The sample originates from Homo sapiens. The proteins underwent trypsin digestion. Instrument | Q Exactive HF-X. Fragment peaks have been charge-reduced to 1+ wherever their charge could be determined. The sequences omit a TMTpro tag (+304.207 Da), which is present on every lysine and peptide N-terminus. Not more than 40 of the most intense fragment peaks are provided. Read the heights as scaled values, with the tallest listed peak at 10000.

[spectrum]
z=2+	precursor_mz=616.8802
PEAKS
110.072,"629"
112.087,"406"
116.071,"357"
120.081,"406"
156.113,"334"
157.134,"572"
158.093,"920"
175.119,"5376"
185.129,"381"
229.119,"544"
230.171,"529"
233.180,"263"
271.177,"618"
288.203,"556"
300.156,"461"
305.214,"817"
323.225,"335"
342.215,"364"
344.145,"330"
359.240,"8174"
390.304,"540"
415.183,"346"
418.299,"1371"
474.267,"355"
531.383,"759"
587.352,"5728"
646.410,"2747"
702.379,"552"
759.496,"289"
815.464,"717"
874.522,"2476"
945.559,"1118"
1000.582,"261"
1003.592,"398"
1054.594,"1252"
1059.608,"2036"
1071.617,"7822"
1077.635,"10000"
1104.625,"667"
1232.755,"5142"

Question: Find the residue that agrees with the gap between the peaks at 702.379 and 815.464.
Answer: The match is leucine or isoleucine (L/I): gap 113.085, residue mass 113.084.

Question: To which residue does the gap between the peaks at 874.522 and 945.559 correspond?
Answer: Peak-to-peak difference 71.037; matches alanine (A), residue mass 71.037.

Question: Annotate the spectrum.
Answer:
| m/z | ion |
|---|---|
| 175.12 | y1 +R |
| 288.20 | y2 +L |
| 359.24 | y3 +A |
| 474.27 | y4 +D |
| 587.35 | y5 +L |
| 702.38 | y6 +D |
| 815.46 | y7 +L |
| 418.30 | b1 +L |
| 531.38 | b2 +L |
| 646.41 | b3 +D |
| 759.50 | b4 +L |
| 874.52 | b5 +D |
| 945.56 | b6 +A |
| 158.09 | y1-NH3 |
| 271.18 | y2-NH3 |
| 342.22 | y3-NH3 |
| 390.30 | a1 |
| 1232.76 | precursor |
| 157.13 | int AL-CO |
| 185.13 | int AL |
| 229.12 | int LD |
| 300.16 | int LDA |
| 344.15 | int DLD |
| 415.18 | int DLDA |
| 112.09 | immonium R-NH3 |
| 305.21 | tag ion |

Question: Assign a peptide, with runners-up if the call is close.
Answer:
1. LLDLDALR (prob. 0.99)

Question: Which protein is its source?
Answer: CAP-Gly domain-containing linker protein 1 (CLIP1, P30622), residues 773 to 780.

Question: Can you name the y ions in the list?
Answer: y1, y2, y3, y4, y5, y6 and y7.

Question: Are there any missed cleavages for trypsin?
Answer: Count: 0.